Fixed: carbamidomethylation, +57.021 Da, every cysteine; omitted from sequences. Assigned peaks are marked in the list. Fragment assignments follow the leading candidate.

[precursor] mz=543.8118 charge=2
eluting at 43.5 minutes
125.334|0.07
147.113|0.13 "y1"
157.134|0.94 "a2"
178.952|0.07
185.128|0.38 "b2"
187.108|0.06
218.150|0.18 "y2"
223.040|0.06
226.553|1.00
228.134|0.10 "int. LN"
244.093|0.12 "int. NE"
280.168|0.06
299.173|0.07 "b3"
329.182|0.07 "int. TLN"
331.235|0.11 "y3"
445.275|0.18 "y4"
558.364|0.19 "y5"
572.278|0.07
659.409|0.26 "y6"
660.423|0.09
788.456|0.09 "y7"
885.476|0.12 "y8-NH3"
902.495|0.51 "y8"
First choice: ALNETLNIAK
Chance of being right: 99%
Molecular formula: C47H83N13O16 | Calculated monoisotopic mass: 1085.6081 Da | Intensity explained: 70% | Bonds covered: 8 of 9 | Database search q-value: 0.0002 | Organism: Fervidobacterium gondwanense | Observed mass: 1085.609 Da | Stretches of unproven order: A1-L2

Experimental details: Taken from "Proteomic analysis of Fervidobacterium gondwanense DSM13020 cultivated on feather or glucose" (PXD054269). The biological source of the sample is Fervidobacterium gondwanense DSM 13020. Sample details: strain: DSM 13020; genome: CP126501. Proteins were subjected to digestion with trypsin. The spectra were recorded on Orbitrap Exploris 480.